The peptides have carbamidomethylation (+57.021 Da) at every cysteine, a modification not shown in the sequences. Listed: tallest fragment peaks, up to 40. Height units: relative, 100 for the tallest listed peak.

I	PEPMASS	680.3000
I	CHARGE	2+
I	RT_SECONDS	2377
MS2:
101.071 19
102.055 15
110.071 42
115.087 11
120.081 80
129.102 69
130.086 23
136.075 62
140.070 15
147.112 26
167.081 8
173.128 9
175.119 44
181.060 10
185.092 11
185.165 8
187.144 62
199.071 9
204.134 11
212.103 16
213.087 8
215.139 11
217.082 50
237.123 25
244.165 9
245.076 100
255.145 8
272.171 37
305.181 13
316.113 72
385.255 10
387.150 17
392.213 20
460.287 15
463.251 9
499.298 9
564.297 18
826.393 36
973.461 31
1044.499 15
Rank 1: DEAAFFDTASTGK
Confidence: 90%
Mods: none | Molecular formula: C59H86N14O23 | Bond coverage: 10 of 12 | Protein match: Fibrinogen alpha chain (FGA, P02671) | Peptide ends: one end was not made by the enzyme | Order not shown by the fragments: D1-E2, F6-D7
Peak annotations:
  102.06 imm E
  120.08 imm F
  129.10 y1-H2O
  130.09 y1-NH3
  147.11 y1
  204.13 y2
  217.08 a2
  245.08 b2
  305.18 y3
  316.11 b3
  387.15 b4
  392.21 y4
  463.25 y5
  564.30 y6
  826.39 y8
  973.46 y9
  1044.50 y10

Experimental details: The study covers Homo sapiens and Mycobacterium tuberculosis H37Rv. Conditions of this sample: material: exhaled breath condensate; extract: total protein, trypsin digest. Digest: trypsin. The peptides were measured on Q Exactive HF-X.